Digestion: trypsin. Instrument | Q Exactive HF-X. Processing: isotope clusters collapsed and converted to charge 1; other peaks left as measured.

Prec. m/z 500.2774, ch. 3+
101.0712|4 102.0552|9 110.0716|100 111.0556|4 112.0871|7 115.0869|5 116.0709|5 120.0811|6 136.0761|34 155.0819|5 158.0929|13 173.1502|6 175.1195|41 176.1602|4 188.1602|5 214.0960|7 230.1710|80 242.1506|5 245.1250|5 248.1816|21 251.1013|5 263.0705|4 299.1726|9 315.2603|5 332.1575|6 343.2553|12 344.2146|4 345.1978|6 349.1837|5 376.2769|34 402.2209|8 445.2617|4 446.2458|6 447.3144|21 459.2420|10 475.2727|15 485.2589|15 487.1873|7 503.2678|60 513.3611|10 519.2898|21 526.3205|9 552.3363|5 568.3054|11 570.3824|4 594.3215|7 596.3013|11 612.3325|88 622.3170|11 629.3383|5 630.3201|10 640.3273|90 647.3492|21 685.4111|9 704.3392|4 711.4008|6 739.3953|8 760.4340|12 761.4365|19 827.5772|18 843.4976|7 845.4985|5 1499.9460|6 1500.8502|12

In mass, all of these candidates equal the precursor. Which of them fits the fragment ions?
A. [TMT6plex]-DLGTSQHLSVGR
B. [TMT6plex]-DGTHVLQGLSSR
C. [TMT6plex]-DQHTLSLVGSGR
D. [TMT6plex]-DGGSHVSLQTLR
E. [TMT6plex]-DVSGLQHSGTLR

Answer: B, [TMT6plex]-DGTHVLQGLSSR. Tally of matched b and y ions: 2 for A, 10 for B, 3 for C, 4 for D and 2 for E.

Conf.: firm
Peak labels:
y1 175.12
y3 349.18
y5 519.29
y6 647.35
y7 760.43
b1 345.20
b2 402.22
b3 503.27
b4 640.33
b5 739.40
y1-NH3 158.09
y2-NH3 245.13
y3-NH3 332.16
y6-H2O 629.34
y6-NH3 630.32
b3-H2O 485.26
b4-H2O 622.32
a3 475.27
a4 612.33
a5 711.40
int(LQ) 242.15
int(LQG) 299.17
imm. Q 101.07
imm. H 110.07
imm. R-NH3 112.09
tag ion 230.17